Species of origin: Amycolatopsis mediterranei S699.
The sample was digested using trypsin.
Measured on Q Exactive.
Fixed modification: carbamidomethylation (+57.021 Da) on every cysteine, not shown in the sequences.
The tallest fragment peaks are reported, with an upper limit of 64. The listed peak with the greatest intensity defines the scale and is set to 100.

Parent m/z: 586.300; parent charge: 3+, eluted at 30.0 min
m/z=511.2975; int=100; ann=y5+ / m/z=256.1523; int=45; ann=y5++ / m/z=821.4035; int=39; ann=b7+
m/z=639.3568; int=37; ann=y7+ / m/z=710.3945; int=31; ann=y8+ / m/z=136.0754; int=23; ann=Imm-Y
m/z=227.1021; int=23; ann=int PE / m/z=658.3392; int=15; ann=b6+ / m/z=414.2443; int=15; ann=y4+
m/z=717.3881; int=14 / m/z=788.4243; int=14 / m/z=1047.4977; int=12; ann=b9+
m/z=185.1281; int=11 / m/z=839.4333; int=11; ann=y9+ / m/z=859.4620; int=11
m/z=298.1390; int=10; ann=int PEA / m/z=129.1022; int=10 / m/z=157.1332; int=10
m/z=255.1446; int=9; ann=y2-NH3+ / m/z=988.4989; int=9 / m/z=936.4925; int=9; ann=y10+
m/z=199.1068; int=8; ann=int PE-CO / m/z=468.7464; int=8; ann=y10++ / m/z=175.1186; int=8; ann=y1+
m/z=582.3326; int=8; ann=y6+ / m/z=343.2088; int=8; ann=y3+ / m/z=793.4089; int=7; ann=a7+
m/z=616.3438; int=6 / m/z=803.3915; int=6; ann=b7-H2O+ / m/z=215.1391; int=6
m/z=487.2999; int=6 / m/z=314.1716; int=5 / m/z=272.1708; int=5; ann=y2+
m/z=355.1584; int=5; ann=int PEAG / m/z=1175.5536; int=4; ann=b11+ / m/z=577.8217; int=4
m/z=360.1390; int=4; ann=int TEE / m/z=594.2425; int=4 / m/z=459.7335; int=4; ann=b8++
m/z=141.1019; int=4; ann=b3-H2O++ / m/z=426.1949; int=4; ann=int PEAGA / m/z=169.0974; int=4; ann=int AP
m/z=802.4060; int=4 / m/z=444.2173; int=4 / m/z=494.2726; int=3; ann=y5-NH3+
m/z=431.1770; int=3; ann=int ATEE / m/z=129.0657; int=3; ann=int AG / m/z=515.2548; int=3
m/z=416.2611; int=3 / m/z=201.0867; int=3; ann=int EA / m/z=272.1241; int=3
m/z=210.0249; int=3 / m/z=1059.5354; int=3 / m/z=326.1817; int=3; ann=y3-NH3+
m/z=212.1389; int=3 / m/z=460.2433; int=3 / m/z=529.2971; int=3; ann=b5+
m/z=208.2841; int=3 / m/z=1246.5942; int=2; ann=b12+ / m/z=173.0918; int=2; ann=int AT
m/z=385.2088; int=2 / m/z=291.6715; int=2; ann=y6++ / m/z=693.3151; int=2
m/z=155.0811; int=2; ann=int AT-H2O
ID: KVATEEYPEAGAPAAPR - 99%
PTMs: none
Elemental formula: C77H121N21O26
Calculated monoisotopic mass: 1755.8792 Da
Matched intensity: 77%
Protein match: NADH-quinone oxidoreductase subunit I (nuoI, A0A9R0NR01)
Observed mass: 1755.878 Da
Stretches of unproven order: K1-E5
Likely interfering peptide: LAEAATEAAVAR [z=2] - b2+ = 185.1281 | b3+ = 314.1716 | b4+ = 385.2088 | y4+ = 416.2611 | y5+ = 487.2999 | y6+ = 616.3438 | y7+ = 717.3881 | y8+ = 788.4243 | y9+ = 859.4620 | y10+ = 988.4989 | y11+ = 1059.5354